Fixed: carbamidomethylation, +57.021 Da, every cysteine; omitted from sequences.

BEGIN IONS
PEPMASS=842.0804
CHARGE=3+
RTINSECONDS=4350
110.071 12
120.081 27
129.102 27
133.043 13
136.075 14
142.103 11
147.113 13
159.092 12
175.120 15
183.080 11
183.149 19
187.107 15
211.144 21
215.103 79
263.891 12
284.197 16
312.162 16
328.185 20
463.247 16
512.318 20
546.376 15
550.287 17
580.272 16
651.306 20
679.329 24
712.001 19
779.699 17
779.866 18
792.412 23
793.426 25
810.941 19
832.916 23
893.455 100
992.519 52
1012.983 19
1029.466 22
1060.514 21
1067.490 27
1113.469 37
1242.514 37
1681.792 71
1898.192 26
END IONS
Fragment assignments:
m/z 147.113: y1
m/z 463.247: y4
m/z 550.287: y5
m/z 679.329: y6
m/z 792.412: y7
m/z 893.455: y8
m/z 992.519: y9
m/z 512.318: b5
m/z 129.102: y1-H2O
m/z 133.043: immonium C(cam)
Candidate: KNVAVASEECEAMLVTIESSTQK (90%)
PTMs: only the fixed ones
Theoretical neutral mass: 2523.2197 Da
Backbone bonds with an ion: 8 of 22
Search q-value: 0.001
Neutral mass: 2523.219 Da
Order not fixed by the main ion series: K1-V5, A6-L14, S20-Q22

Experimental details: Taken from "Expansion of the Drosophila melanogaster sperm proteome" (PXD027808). The sample comes from Drosophila melanogaster. Proteins were proteolysed with trypsin. Mass spectrometer used: Q Exactive.